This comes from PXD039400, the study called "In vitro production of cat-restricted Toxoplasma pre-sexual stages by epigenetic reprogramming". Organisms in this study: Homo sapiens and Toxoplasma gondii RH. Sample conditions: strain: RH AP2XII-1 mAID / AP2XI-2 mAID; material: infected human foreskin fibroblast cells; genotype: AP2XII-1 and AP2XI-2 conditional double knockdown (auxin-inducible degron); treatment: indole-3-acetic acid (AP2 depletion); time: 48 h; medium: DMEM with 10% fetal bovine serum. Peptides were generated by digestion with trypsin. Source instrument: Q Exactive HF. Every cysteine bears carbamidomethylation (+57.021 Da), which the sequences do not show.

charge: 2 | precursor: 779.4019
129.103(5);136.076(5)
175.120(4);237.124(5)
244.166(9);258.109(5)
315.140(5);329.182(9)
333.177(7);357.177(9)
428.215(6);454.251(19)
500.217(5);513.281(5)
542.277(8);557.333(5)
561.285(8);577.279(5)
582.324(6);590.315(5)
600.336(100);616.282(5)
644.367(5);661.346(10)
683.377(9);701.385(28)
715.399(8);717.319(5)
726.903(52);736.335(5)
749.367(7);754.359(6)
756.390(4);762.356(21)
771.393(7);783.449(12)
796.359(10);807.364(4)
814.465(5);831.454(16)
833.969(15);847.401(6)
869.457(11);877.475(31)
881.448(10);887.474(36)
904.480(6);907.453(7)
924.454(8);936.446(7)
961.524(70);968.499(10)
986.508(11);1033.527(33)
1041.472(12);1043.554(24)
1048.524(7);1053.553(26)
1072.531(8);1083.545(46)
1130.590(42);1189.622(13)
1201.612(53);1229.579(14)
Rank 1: DAGIASGVWTPGIGEK
Reliability: fairly high
PTMs: none; Calculated mass: 1556.7835 Da; Backbone bonds with an ion: 6 of 15; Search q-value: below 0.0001; Measured neutral mass: 1556.789 Da
Identified fragments:
129.103(5) (y1-H2O);136.076(5) (unknown)
175.120(4) (unknown);237.124(5) (unknown)
244.166(9) (unknown);258.109(5) (unknown)
315.140(5) (unknown);329.182(9) (a4)
333.177(7) (y3);357.177(9) (b4)
428.215(6) (b5);454.251(19) (unknown)
500.217(5) (unknown);513.281(5) (y10-H2O^2)
542.277(8) (unknown);557.333(5) (unknown)
561.285(8) (unknown);577.279(5) (unknown)
582.324(6) (y6-H2O);590.315(5) (unknown)
600.336(100) (y6);616.282(5) (unknown)
644.367(5) (unknown);661.346(10) (unknown)
683.377(9) (y7-H2O);701.385(28) (y7)
715.399(8) (unknown);717.319(5) (unknown)
726.903(52) (unknown);736.335(5) (unknown)
749.367(7) (unknown);754.359(6) (unknown)
756.390(4) (unknown);762.356(21) (unknown)
771.393(7) (unknown);783.449(12) (unknown)
796.359(10) (unknown);807.364(4) (unknown)
814.465(5) (unknown);831.454(16) (unknown)
833.969(15) (unknown);847.401(6) (unknown)
869.457(11) (y8-H2O);877.475(31) (unknown)
881.448(10) (unknown);887.474(36) (unknown)
904.480(6) (unknown);907.453(7) (unknown)
924.454(8) (unknown);936.446(7) (unknown)
961.524(70) (unknown);968.499(10) (unknown)
986.508(11) (unknown);1033.527(33) (unknown)
1041.472(12) (unknown);1043.554(24) (y10)
1048.524(7) (unknown);1053.553(26) (unknown)
1072.531(8) (unknown);1083.545(46) (unknown)
1130.590(42) (y11);1189.622(13) (unknown)
1201.612(53) (unknown);1229.579(14) (unknown)